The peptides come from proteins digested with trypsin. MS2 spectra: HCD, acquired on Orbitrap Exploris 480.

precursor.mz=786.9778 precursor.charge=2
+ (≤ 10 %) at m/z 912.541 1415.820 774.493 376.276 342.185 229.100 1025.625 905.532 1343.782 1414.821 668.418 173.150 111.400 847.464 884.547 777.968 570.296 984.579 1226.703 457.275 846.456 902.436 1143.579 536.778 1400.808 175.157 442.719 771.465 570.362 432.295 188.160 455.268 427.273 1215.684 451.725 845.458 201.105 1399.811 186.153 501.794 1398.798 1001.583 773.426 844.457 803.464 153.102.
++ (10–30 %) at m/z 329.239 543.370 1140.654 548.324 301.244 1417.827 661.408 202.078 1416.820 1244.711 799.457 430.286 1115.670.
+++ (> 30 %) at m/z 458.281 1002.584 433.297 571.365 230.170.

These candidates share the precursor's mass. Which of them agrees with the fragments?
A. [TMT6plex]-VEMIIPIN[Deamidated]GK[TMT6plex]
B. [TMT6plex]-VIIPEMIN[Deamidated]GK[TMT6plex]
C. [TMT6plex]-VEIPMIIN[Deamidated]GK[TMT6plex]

C, peptide [TMT6plex]-VEIPMIIN[Deamidated]GK[TMT6plex].

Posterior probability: 99%
Peak labels: 458.281: b2, 1002.584: y7, 433.297: y2, 571.365: b3, 230.170: intact tag, 329.239: b1, 543.370: a3, 1140.654: b8, 548.324: y3, 301.244: a1, 661.408: y4, 1244.711: y9, 799.457: b5, 430.286: a2, 1115.670: y8, 912.541: b6, 774.493: y5, 376.276: y1, 342.185: int IPM, 229.100: int PM, 1025.625: b7, 905.532: y6, 668.418: b4, 884.547: a6, 777.968: precursor-H2O++, 570.296: int PMIIN[Deamidated], 1226.703: y9-H2O, 771.465: a5, 455.268: int IPMI, 201.105: int PM-CO, 501.794: y7++